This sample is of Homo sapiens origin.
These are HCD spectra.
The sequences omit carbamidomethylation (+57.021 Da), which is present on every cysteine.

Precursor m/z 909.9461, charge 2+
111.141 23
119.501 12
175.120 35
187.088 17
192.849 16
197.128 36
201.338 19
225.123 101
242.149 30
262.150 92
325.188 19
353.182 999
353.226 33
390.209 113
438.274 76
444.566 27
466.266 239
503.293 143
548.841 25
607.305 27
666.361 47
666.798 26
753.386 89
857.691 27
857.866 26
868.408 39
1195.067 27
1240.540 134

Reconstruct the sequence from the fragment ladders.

The precursor has m/z 909.9461 and charge 2+, which gives a neutral mass of 1817.878 Da.

y ions read from the C-terminal end; the starting point is water plus a proton (19.018):
y1 175.120: +156.102 = R
y2 262.150: +87.030 = S
y3 390.209: +128.059 = Q
y4 503.293: +113.084 = L/I
y5 666.361: +163.068 = Y
y6 753.386: +87.025 = S
y7 868.408: +115.022 = D
y? 1240.540: +372.132 = a gap that this step does not resolve
Beyond the last y ion, up to the whole peptide (MH+): 578.34 = a gap that this step does not resolve

The b series is read from the N-terminus and starts from a proton (1.007):
b? 225.123: +224.116 = a gap that this step does not resolve
b? 353.182: +128.059 = Q
b? 466.266: +113.084 = L/I

Between the cleavages of b 466.266 and y 1240.540, by the precursor mass: 113.09 = L/I

Putting the steps together: <224.116>QLL<372.132>DSYLQSR. This is not a full sequence. Any L could be I.

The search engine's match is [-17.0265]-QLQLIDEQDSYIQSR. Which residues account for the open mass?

224.116 Da is [-17.0265]-QL, whose residues add up to 224.116.
372.132 Da is DEQ, whose residues add up to 372.128.
Its calculated mass is 1817.880 Da, and the precursor gives 1817.878.

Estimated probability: 0.99
Explained peaks: y1+ at 175.12 | a2+ at 197.13 | b2+ at 225.12 | internal-LQ at 242.15 | y2+ at 262.15 | a3+ at 325.19 | b3+ at 353.18 | y3+ at 390.21 | b4+ at 466.27 | y4+ at 503.29 | y5+ at 666.36 | y6+ at 753.39 | y7+ at 868.41 | y10+ at 1240.54